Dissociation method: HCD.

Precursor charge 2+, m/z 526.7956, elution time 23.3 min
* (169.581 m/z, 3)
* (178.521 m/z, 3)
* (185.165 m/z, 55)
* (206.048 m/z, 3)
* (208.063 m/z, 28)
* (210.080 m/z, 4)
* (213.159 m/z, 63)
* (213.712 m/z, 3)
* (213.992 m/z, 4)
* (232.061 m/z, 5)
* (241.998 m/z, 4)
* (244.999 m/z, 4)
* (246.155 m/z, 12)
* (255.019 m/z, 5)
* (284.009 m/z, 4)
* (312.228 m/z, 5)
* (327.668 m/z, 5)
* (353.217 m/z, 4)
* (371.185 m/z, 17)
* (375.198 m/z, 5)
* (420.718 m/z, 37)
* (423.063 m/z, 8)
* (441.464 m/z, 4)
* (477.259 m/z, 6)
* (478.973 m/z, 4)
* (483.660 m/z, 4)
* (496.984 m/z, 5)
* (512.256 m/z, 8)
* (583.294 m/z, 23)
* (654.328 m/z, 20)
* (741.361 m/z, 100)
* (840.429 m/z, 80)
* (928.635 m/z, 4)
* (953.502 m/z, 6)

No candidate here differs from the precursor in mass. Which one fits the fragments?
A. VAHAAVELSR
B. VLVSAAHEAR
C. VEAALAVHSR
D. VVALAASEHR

Answer: B
The b and y ions that match come to 2 for A, 14 for B, 2 for C and 2 for D.

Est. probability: 99%
Peak identities:
mz,ion
185.165,a2
213.159,b2
246.155,y2
312.228,b3
327.668,y6²⁺
371.185,y7²⁺
375.198,y3
420.718,y8²⁺
477.259,y9²⁺
512.256,y4
583.294,y5
654.328,y6
741.361,y7
840.429,y8
953.502,y9